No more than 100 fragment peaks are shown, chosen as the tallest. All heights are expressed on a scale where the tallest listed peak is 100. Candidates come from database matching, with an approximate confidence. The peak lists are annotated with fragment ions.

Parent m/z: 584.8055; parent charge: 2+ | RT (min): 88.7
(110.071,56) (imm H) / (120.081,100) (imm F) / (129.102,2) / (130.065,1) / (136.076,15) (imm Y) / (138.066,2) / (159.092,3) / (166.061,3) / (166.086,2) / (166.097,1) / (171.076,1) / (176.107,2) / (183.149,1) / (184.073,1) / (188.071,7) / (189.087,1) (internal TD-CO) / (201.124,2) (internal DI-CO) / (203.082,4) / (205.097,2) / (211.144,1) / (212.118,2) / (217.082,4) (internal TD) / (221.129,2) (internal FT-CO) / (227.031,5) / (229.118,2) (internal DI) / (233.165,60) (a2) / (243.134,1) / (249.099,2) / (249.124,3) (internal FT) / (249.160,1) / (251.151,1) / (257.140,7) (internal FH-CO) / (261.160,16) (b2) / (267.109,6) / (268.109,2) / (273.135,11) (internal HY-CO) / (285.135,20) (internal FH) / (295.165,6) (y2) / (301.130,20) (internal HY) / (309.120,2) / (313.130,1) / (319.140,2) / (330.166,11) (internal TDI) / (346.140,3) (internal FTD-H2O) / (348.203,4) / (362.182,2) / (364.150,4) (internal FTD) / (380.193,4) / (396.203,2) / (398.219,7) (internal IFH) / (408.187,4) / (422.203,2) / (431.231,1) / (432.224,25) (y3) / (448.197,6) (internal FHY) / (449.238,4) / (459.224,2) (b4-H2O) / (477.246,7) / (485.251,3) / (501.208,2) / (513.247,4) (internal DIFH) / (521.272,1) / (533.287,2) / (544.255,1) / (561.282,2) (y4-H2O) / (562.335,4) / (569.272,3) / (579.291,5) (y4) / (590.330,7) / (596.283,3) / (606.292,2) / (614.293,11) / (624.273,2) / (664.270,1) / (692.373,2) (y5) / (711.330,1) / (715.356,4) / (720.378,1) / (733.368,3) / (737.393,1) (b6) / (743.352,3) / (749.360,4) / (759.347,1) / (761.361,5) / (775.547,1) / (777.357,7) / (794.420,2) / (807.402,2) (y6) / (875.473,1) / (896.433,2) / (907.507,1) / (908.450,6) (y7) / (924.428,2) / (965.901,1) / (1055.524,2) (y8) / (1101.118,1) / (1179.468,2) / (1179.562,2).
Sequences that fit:
1. IFTDIFHYL	very high
Modifications: none
Calculated monoisotopic mass: 1167.5964 Da
Precursor mass error: +0.0 ppm
Share of listed intensity explained: 69%
Source protein: 5'-3' exoribonuclease 1 (XRN1, Q8IZH2)

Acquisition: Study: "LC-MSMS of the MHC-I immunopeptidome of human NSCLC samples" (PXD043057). Organism of origin: Homo sapiens. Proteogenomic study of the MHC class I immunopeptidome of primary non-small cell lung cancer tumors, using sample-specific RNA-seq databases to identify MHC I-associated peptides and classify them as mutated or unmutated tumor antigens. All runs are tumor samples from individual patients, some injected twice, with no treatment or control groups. Conditions of this sample: material: lung tumor tissue; clinical group: non-small cell lung carcinoma; extract: MHC class I immunoprecipitation (W6/32), eluted peptides. Digestion: none; peptides measured without protease treatment. MS used: orbitrap.